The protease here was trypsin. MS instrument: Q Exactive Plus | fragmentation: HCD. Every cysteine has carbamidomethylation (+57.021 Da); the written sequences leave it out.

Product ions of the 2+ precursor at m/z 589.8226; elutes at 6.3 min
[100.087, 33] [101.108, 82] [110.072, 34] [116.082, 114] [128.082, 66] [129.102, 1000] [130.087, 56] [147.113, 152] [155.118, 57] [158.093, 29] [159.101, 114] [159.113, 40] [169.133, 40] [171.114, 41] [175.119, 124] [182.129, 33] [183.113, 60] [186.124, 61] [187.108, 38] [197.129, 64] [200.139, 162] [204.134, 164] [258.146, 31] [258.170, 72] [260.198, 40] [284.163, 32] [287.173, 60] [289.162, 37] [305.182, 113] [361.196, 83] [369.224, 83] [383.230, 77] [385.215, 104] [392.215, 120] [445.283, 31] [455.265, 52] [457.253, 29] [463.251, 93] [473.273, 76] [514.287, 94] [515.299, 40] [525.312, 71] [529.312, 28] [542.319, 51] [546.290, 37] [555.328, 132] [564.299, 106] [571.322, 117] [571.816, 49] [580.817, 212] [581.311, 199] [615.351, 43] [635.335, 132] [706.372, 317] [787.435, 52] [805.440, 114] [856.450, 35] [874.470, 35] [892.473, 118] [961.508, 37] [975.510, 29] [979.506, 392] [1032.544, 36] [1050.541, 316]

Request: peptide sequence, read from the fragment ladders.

Neutral precursor mass: 1177.631 Da, from m/z 589.8226 at charge 2+.

y ions, from the C-terminus, starting at water plus a proton (19.018):
y1 147.113: +128.095 = K
y2 204.134: +57.021 = G
y3 305.182: +101.048 = T
y4 392.215: +87.033 = S
y5 463.251: +71.036 = A
y6 564.299: +101.048 = T
y7 635.335: +71.036 = A
y8 706.372: +71.037 = A
y9 805.440: +99.068 = V
y10 892.473: +87.033 = S
y11 979.506: +87.033 = S
y12 1050.541: +71.035 = A
MH+ exceeds the last y ion by 128.10, corresponding to K

Reading from the N-terminal end, the b series starts at a proton (1.007):
b2 200.139: +199.132 = a gap that could be A + K
b3 287.173: +87.034 = S
b5 473.273: +186.100 = a gap that could be S + V
b7 615.351: +142.078 = maybe A + A
b9 787.435: +172.084 = a gap that could be A + T
b10 874.470: +87.035 = S
b11 975.510: +101.040 = T
Last b -> MH+ - H2O (whole peptide): 185.12 = a gap that could be G + K

The spectrum matches KASSVAATASTGK, whose calculated mass is 1177.630 Da.

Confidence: 99%
Matched peaks: 101.108 = a1+, 129.102 = y1-H2O+, 130.087 = y1-NH3+, 147.113 = y1+, 171.114 = VA internal, 182.129 = b2-H2O+, 183.113 = b2-NH3+, 186.124 = y2-H2O+, 187.108 = y2-NH3+, 200.139 = b2+, 204.134 = y2+, 258.146 = SVA internal, 287.173 = b3+, 305.182 = y3+, 385.215 = b9-H2O++, 392.215 = y4+, 455.265 = b5-H2O+, 463.251 = y5+, 473.273 = b5+, 546.290 = y6-H2O+, 564.299 = y6+, 580.817 = prec-H2O++, 581.311 = prec-NH3++, 615.351 = b7+, 635.335 = y7+, 706.372 = y8+, 787.435 = b9+, 805.440 = y9+, 856.450 = b10-H2O+, 874.470 = b10+, 892.473 = y10+, 975.510 = b11+, 979.506 = y11+, 1050.541 = y12+